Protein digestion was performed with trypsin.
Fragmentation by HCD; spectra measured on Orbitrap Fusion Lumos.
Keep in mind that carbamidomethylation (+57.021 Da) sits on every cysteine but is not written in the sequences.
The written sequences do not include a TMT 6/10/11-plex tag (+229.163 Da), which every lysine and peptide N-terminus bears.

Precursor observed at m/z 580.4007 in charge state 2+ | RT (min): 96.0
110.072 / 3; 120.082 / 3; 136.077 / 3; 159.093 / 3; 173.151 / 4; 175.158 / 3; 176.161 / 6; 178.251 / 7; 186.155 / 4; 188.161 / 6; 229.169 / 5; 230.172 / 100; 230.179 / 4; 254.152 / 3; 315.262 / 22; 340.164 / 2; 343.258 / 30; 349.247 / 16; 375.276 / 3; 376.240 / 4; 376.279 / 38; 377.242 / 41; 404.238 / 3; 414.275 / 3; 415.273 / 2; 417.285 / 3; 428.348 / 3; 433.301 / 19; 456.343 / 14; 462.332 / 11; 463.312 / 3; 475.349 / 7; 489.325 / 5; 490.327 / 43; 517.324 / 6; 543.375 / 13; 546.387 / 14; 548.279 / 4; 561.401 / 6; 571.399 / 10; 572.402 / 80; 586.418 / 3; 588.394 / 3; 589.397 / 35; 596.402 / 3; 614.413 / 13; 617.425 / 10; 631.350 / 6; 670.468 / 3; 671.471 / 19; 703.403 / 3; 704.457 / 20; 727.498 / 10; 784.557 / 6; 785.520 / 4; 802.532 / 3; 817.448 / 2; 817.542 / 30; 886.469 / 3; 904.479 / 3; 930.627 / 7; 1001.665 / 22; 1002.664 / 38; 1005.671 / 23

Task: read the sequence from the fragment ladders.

Taking the precursor at m/z 580.4007 with its charge of 2+, we get a neutral mass of 1158.787 Da.

y ladder (C-terminus first), start = water + proton (19.018):
y1 376.279: +357.261 = K(+229.16)
y2 433.301: +57.022 = G
y3 546.387: +113.086 = L/I
y4 617.425: +71.038 = A
y5 704.457: +87.032 = S
y6 817.542: +113.085 = L/I
Between the last y ion and the whole peptide (MH+): 342.25 = L/I with the terminal +229.16

From the N-terminus, the b series, with one proton (1.007) as its origin:
b1 343.258: +342.251 = L/I with the terminal +229.16
b2 456.343: +113.085 = L/I
b3 543.375: +87.032 = S
b4 614.413: +71.038 = A
b5 727.498: +113.085 = L/I
The last b ion falls 414.29 short of MH+ minus water, which corresponds to maybe G + K(+229.16); order not shown

Spectrum assigned to ILSALGK (calc. 1158.774 Da). The ladders do not distinguish L from I.

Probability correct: 0.99
Identified fragments: {"230.17": "intact tag", "315.26": "a1+", "343.26": "b1+", "376.28": "y1+", "428.35": "a2+", "433.30": "y2+", "456.34": "b2+", "543.38": "b3+", "546.39": "y3+", "571.40": "parent-H2O++", "586.42": "a4+", "596.40": "b4-H2O+", "614.41": "b4+", "617.43": "y4+", "704.46": "y5+", "727.50": "b5+", "817.54": "y6+"}